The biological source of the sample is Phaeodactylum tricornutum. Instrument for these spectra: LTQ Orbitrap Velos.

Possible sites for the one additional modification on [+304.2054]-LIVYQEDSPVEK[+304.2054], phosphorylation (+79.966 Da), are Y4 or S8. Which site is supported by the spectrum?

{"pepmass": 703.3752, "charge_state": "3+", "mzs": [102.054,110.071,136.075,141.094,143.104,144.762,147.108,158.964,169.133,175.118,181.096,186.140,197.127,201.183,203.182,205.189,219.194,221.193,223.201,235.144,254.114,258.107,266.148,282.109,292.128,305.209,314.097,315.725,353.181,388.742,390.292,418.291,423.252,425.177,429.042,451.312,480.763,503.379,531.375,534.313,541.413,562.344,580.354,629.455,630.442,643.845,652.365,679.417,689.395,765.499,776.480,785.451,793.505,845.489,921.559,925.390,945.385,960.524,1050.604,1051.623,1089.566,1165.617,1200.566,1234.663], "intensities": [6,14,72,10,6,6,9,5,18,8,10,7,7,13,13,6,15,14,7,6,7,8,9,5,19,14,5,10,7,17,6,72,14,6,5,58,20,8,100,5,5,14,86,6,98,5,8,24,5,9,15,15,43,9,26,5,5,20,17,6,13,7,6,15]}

Modification at S8 explains b4+ at 793.505, b5+ at 921.559 and b6+ at 1050.604; modification at Y4 does not. The location is S8: [+304.2054]-LIVYQEDS[+79.9663]PVEK[+304.2054].

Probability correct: 99%
Identified fragments: 102.054 -> immonium E, 136.075 -> immonium Y, 169.133 -> PV-CO internal, 197.127 -> PV internal, 258.107 -> QE internal, 292.128 -> YQ internal, 305.209 -> whole tag, 388.742 -> y4++, 390.292 -> a1+, 418.291 -> b1+, 423.252 -> y5-H3PO4++, 451.312 -> y1+, 480.763 -> y6-H3PO4++, 503.379 -> a2+, 531.375 -> b2+, 562.344 -> y2-H2O+, 580.354 -> y2+, 630.442 -> b3+, 679.417 -> y3+, 765.499 -> a4+, 776.480 -> y4+, 793.505 -> b4+, 845.489 -> y5-H3PO4+, 921.559 -> b5+, 960.524 -> y6-H3PO4+, 1050.604 -> b6+, 1051.623 -> b6+ iso1, 1089.566 -> y7-H3PO4+, 1165.617 -> b7+, 1234.663 -> b8-H3PO4+